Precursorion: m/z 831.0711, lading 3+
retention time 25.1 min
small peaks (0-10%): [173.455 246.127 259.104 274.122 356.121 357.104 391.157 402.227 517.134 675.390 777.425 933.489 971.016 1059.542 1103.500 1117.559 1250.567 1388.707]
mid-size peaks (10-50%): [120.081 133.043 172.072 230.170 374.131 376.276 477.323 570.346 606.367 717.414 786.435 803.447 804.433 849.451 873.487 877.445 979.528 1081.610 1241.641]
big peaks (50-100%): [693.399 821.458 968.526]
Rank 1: NGSDC[+57.0215]PDK[+229.1629]FC[+57.0215]LFQSETK[+229.1629] (0.99)
Modifications: carbamidomethylation on C5, a TMT 6/10/11-plex tag on K8, carbamidomethylation on C10 and a TMT 6/10/11-plex tag on K17; Molecular formula: C101[13C]8H169N25[15N]2O35S2; Monoisotopic mass: 2490.1925 Da; Protein: Lactotransferrin (LTF, P02788); Residues the ladder does not order: N1-G2, P6-D7
Fragment annotation:
imm. F: 120.081
imm. C(cam): 133.043
b2: 172.072
tag ion: 230.170
int(C[+57.0215]L-CO): 246.127
b3: 259.104
int(C[+57.0215]L): 274.122
b4-H2O: 356.121
b4-NH3: 357.104
b4: 374.131
y1: 376.276
y5-H2O^2+: 402.227
y2: 477.323
b5-NH3: 517.134
int(PDK[+229.1629]): 570.346
y3: 606.367
y4-H2O: 675.390
y4: 693.399
int(PDK[+229.1629]F): 717.414
y5-H2O: 803.447
y5-NH3: 804.433
y5: 821.458
y10^2+: 873.487
int(PDK[+229.1629]FC[+57.0215]): 877.445
y6: 968.526
y12-NH3^2+: 971.016
y12^2+: 979.528
y13^2+: 1059.542
y7: 1081.610
b8: 1103.500
y8: 1241.641
b9: 1250.567
y9: 1388.707

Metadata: The sample is from Homo sapiens. Conditions of this sample: material: sperm from semen; clinical group: normal. Proteolytic enzyme: trypsin. The instrument in this experiment was Orbitrap Fusion; ions were fragmented by HCD.